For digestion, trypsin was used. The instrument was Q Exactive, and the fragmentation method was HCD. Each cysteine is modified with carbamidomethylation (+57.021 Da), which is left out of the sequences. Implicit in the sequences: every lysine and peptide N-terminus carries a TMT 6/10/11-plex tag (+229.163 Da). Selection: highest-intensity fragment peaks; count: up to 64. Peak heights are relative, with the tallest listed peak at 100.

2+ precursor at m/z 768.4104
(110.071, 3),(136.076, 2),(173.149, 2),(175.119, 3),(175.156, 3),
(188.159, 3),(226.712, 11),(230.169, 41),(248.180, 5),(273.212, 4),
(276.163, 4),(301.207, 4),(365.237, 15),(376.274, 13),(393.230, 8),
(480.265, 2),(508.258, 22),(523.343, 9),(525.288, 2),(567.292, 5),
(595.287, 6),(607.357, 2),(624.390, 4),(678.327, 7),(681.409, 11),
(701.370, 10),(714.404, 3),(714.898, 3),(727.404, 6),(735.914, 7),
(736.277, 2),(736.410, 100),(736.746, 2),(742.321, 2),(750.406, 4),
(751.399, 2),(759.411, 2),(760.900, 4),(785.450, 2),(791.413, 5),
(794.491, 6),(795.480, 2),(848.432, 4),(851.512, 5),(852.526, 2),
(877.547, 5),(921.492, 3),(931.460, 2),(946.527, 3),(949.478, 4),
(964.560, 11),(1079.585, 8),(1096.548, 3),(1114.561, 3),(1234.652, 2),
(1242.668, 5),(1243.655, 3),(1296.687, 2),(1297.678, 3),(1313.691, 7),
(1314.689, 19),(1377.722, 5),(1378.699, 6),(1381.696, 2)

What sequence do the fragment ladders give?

A neutral mass of 1534.806 Da follows from the precursor at m/z 768.4104 with charge 2+.

y ladder as read from the C-terminus, with water plus a proton (19.018) as the base:
y1 376.274: +357.256 = K(+229.16)
y2 523.343: +147.069 = F
y3 624.390: +101.047 = T
y4 681.409: +57.019 = G
y5 794.491: +113.082 = L/I
Final y -> MH+: 741.32 = residues left unassigned

b ladder from the N-terminus, baseline proton = 1.007:
b1 393.230: +392.223 = Y with the terminal +229.16
b2 508.258: +115.028 = D
b3 595.287: +87.029 = S
b4 742.321: +147.034 = M(+15.99)

Peptide match YDSM(+15.99)LGTFK; calc. mass 1534.811 Da. The ladders do not distinguish L from I.

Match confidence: very high, 99%
Marked peaks: 136.076 -> imm. Y, 230.169 -> cleaved tag, 365.237 -> a1, 376.274 -> y1, 393.230 -> b1, 480.265 -> a2, 508.258 -> b2, 523.343 -> y2, 567.292 -> a3, 595.287 -> b3, 607.357 -> y3-NH3, 624.390 -> y3, 678.327 -> b4-CH4SO, 681.409 -> y4, 736.410 -> prec-CH4SO²⁺, 742.321 -> b4, 759.411 -> prec-H2O²⁺, 791.413 -> b5-CH4SO, 794.491 -> y5, 848.432 -> b6-CH4SO, 949.478 -> b7-CH4SO, 964.560 -> y7-CH4SO, 1079.585 -> y8-CH4SO, 1096.548 -> b8-CH4SO